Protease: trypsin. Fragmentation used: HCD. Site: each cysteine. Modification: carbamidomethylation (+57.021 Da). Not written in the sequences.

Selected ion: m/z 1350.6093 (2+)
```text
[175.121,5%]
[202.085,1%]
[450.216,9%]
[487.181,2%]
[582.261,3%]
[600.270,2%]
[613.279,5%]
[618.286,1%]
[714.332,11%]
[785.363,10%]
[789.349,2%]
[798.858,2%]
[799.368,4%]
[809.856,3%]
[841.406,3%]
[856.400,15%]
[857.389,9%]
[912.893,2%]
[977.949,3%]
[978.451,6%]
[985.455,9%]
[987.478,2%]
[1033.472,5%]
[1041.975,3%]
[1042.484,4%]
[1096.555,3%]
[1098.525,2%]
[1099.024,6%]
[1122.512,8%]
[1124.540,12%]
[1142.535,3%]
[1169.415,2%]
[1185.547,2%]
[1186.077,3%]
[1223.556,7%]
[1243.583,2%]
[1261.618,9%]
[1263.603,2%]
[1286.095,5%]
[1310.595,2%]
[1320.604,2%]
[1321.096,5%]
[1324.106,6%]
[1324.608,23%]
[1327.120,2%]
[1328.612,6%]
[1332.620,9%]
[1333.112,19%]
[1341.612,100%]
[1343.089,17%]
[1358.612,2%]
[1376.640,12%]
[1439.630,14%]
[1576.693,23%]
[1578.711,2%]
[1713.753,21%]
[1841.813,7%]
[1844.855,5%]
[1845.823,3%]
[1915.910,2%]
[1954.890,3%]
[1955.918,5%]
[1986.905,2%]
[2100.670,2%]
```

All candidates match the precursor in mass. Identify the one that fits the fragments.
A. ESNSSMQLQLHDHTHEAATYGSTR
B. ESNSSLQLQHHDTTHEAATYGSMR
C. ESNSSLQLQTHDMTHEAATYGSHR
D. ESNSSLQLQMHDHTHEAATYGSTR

ESNSSLQLQHHDTTHEAATYGSMR, candidate B. b and y ions matched to peaks: 4 for A, 26 for B, 11 for C and 11 for D.

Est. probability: 0.99
Assignments:
175.121 y1
450.216 y4
613.279 y5
714.332 y6
785.363 y7
856.400 y8
985.455 y9
1122.512 y10
1223.556 y11
1324.608 y12
1439.630 y13
1576.693 y14
1713.753 y15
857.389 y15++
1841.813 y16
1954.890 y17
977.949 y17++
1041.975 y18++
1098.525 y19++
1185.547 y21++
1286.095 y23++
618.286 b6
987.478 b9
1124.540 b10
1261.618 b11
1376.640 b12
1578.711 b14
1844.855 b16
1986.905 b18
912.893 y16-NH3++
1033.472 y18-NH3++
487.181 b5-H2O
600.270 b6-H2O
841.406 b8-H2O
1243.583 b11-H2O
1358.612 b12-H2O
1341.612 precursor-H2O++
202.085 internal SN
978.451 y17++ M+1
1042.484 y18++ M+1